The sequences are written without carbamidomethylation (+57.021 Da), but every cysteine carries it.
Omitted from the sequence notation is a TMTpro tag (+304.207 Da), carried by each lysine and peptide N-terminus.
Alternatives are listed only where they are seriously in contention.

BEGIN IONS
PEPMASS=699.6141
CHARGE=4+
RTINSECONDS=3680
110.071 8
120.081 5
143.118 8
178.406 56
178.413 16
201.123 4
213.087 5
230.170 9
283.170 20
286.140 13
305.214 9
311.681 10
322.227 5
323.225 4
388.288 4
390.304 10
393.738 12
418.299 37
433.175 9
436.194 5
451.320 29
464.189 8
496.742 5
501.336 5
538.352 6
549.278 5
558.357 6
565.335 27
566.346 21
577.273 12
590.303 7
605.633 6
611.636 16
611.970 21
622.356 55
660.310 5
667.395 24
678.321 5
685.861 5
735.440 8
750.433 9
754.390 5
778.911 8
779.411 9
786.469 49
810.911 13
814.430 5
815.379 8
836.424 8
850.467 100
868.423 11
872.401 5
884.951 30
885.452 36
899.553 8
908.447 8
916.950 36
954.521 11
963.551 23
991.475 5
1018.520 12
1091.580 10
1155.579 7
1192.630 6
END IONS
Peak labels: 850.467 -> b5 | 622.356 -> b3 | 786.469 -> b5-CH4SO | 418.299 -> b1 | 885.452 -> y14-CH4SO 2+ M+1 | 916.950 -> y14 2+ | 884.951 -> y14-CH4SO 2+ | 451.320 -> y1 | 565.335 -> b2 | 667.395 -> y3 | 963.551 -> b6 | 566.346 -> y2 | 611.970 -> y14 3+ M+1 | 611.636 -> y14 3+ | 286.140 -> internal GLD | 810.911 -> y12 2+ | 1018.520 -> y6 | 577.273 -> internal PDGGHL | 868.423 -> y13 2+ | 954.521 -> y6-CH4SO | 390.304 -> a1 | 1091.580 -> y7-CH4SO | 305.214 -> intact tag | 779.411 -> y12-CH4SO 2+ M+1 | 750.433 -> y4-CH4SO | 433.175 -> internal M(ox)GLD | 899.553 -> b6-CH4SO | 778.911 -> y12-CH4SO 2+ | 836.424 -> y13-CH4SO 2+ | 464.189 -> internal PDGGH | 735.440 -> b4 | 110.071 -> imm. H | 1155.579 -> y7 | 558.357 -> b3-CH4SO | 1192.630 -> y8-CH4SO | 814.430 -> y4 | 213.087 -> internal PD | 501.336 -> b2-CH4SO | 120.081 -> imm. F
Possible sequences:
1. IM(ox)GLDLPDGGHLTHGFM(ox)TDK - 99%
Monoisotopic mass: 2794.4279 Da
Precursor error: -0.2 ppm
Matched intensity: 76%
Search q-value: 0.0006
Residues the ladder does not order: G9-T13, G15-F16

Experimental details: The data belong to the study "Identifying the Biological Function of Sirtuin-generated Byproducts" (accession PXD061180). The origin of the sample is Homo sapiens. HCT116 NP-40 lysates treated 30 min with 1 mM metabolite or water, heated 48-58 °C, soluble fraction pooled, SP3 trypsin/LysC digestion, TMTpro labelling, basic RP fractionation (12 fractions), nanoLC-MS/MS on Orbitrap Fusion Lumos, HCD MS2. Digested with trypsin. The mass spectrometer used was Orbitrap Fusion Lumos, with HCD as the fragmentation method.